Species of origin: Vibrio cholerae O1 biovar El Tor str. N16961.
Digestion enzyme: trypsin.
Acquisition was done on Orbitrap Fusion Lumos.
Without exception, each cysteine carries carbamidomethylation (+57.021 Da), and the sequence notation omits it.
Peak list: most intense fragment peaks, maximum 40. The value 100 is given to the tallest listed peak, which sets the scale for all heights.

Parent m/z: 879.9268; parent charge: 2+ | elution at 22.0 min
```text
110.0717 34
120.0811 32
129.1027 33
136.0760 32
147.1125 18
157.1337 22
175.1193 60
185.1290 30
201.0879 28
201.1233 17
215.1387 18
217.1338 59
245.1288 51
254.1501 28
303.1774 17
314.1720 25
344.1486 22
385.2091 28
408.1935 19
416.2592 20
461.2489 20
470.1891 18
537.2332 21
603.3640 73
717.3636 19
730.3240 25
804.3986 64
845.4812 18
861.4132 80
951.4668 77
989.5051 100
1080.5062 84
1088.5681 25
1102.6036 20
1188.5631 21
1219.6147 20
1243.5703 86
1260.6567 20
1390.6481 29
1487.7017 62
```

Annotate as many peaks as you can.
175.1193 = y1 +R, 303.1774 = y2 +Q, 461.2489 = y4 +SA, 717.3636 = y6 +QQ, 804.3986 = y7 +S, 951.4668 = y8 +F, 1080.5062 = y9 +E, 1243.5703 = y10 +Y, 1390.6481 = y11 +F, 1487.7017 = y12 +P, 254.1501 = b3-H2O, 215.1387 = int(TL), 217.1338 = int(PF-CO), 245.1288 = int(PF), 408.1935 = int(PFY), 537.2332 = int(PFYE), 120.0811 = imm(F), 136.0760 = imm(Y)

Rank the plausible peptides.
GTLPFYEFSQQSAQR
Posterior probability: 0.99